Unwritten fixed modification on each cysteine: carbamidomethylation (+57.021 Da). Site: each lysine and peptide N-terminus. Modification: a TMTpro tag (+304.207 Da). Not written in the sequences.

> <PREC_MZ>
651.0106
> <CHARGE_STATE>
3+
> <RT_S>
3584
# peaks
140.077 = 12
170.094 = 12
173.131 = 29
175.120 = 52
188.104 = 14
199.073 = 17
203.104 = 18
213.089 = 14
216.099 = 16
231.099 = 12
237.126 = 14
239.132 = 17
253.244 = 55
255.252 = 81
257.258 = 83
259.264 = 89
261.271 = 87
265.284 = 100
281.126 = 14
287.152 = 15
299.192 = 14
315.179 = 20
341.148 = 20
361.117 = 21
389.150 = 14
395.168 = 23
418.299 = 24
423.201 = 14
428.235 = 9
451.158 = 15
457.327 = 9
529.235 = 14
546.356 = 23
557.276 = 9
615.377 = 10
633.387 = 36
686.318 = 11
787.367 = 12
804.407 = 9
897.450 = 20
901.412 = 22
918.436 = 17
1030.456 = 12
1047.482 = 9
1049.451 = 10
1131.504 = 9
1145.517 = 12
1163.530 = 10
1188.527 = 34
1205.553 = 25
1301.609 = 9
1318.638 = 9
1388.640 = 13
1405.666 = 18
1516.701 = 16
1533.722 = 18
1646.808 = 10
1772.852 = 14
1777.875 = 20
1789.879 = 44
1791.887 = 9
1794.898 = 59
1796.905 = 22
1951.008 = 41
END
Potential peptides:
1. LQSIGTENTEENRR	99%
Mods: only the fixed ones
Molecular formula: C73[13C]7H136N24[15N]2O30
Monoisotopic mass: 1950.0091 Da
Precursor mass error: +0.4 ppm
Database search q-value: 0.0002
Protein: Fructose-bisphosphate aldolase (Aldoa, A0A061IB69)
Protein's organism: Cricetulus griseus
Precursor neutral mass: 1950.010 Da
Residues the ladder does not order: G5-T6, T9-R13
Peak identities: 175.12 y1, 418.30 b1, 428.24 y3-NH3, 529.24 internal EENR, 546.36 b2, 557.28 y4-NH3, 615.38 b3-H2O, 633.39 b3, 686.32 y5-NH3, 787.37 y6-NH3, 804.41 y6, 901.41 y7-NH3, 918.44 y7, 1030.46 y8-NH3, 1047.48 y8, 1131.50 y9-NH3, 1188.53 y10-NH3, 1205.55 y10, 1301.61 y11-NH3, 1318.64 y11, 1388.64 y12-NH3, 1405.67 y12, 1516.70 y13-NH3, 1533.72 y13, 1951.01 precursor

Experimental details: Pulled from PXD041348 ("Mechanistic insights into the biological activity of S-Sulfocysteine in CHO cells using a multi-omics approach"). The sample under study is from Cricetulus griseus. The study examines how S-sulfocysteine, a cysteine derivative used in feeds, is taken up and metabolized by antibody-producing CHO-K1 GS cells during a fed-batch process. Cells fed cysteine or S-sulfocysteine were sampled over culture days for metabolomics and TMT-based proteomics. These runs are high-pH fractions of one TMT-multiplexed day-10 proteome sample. Sample details: run type: fraction series; strain: CHO-K1 GS; material: cells; extract: tryptic peptides, high pH reversed-phase fraction; fraction: fraction 2. The protease here was trypsin. MS instrument: timsTOF Pro.